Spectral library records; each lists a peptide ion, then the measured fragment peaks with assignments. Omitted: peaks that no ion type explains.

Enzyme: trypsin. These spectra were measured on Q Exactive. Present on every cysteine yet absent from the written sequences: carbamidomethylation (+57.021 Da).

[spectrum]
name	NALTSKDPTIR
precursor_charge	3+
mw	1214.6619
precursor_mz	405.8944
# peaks
[84.082, 30] = K-NH3 immonium
[86.097, 100] = L/I immonium
[87.056, 9] = a1
[88.040, 11] = D immonium
[112.087, 3] = R-NH3 immonium
[158.093, 18] = a2
[175.119, 15] = y1
[186.088, 8] = b2
[288.203, 5] = y2
[432.209, 4] = internal TSKD
[486.304, 34] = y4
[601.330, 10] = y5
[816.458, 2] = y7
Posterior probability: 98%

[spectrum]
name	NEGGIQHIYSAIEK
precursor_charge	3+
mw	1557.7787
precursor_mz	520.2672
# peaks
[110.072, 40] = H immonium
[129.102, 59] = y1-H2O
[130.086, 44] = y1-NH3
[136.076, 100] = Y immonium
[147.113, 51] = y1
[216.098, 38] = a2
[223.108, 10] = internal YS-CO
[223.156, 7] = internal HI-CO
[226.082, 21] = b2-H2O
[227.066, 3] = b2-NH3
[228.135, 8] = internal GGI
[244.093, 18] = b2
[251.103, 4] = internal YS
[251.151, 4] = internal HI
[258.145, 34] = y2-H2O
[276.156, 26] = y2
[389.239, 11] = y3
[460.277, 6] = y4
[547.310, 19] = y5
[710.372, 32] = y6
[823.457, 19] = y7
[960.516, 10] = y8
Posterior probability: 99%

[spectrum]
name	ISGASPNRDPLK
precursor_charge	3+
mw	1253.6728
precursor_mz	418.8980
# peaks
[112.087, 5] = R-NH3 immonium
[129.103, 65] = y1-H2O
[130.087, 66] = y1-NH3
[147.113, 100] = y1
[173.129, 55] = a2
[183.113, 3] = b2-H2O
[198.087, 5] = internal SGA-H2O
[201.124, 24] = b2
[216.098, 24] = internal SGA
[240.134, 5] = b3-H2O
[260.197, 19] = y2
[303.130, 6] = internal SGAS
[339.239, 2] = y3-H2O
[357.250, 97] = y3
[483.231, 15] = internal PNRD
[571.301, 6] = y11²⁺
[693.369, 3] = internal PNRDPL
[839.474, 29] = y7
[926.504, 6] = y8
[967.496, 14] = a10
[995.490, 16] = b10
Posterior probability: 99%

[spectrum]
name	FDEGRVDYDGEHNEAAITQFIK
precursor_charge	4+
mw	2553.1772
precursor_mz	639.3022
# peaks
[197.129, 11] = internal IT-H2O
[215.139, 19] = internal IT
[216.098, 9] = internal NE-CO
[230.113, 50] = internal TQ
[235.108, 100] = a2
[244.092, 7] = internal NE
[245.077, 11] = internal DE
[252.109, 19] = internal HN
[260.197, 59] = y2
[263.103, 79] = b2
[268.165, 7] = y4²⁺
[324.129, 9] = internal GEH
[377.181, 40] = internal TQF
[407.265, 44] = y3
[490.265, 8] = internal ITQF
[518.297, 9] = y4-NH3
[535.324, 29] = y4
[636.371, 73] = y5
[749.454, 33] = y6
[758.803, 7] = b13-H2O²⁺
[819.360, 21] = b7
[820.493, 50] = y7
[867.852, 10] = b15²⁺
[891.530, 44] = y8
[1020.571, 28] = y9
[1097.453, 8] = b9
[1134.616, 33] = y10
[1283.516, 9] = b11
Posterior probability: 99%

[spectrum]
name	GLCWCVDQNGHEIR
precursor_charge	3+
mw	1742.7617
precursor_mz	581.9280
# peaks
[133.043, 100] = C(cam) immonium
[143.118, 75] = a2
[159.092, 31] = W immonium
[171.113, 13] = b2
[175.119, 22] = y1
[288.203, 27] = y2
[331.143, 15] = b3
[375.133, 6] = internal CVD
[417.246, 11] = y3
[507.148, 6] = internal CWC
[554.306, 5] = y4
[611.326, 19] = y5
[708.345, 4] = y6-NH3
[725.370, 17] = y6
[836.402, 10] = y7-NH3
[853.430, 19] = y7
[968.456, 26] = y8
[1067.520, 15] = y9
[1227.550, 14] = y10
Posterior probability: 99%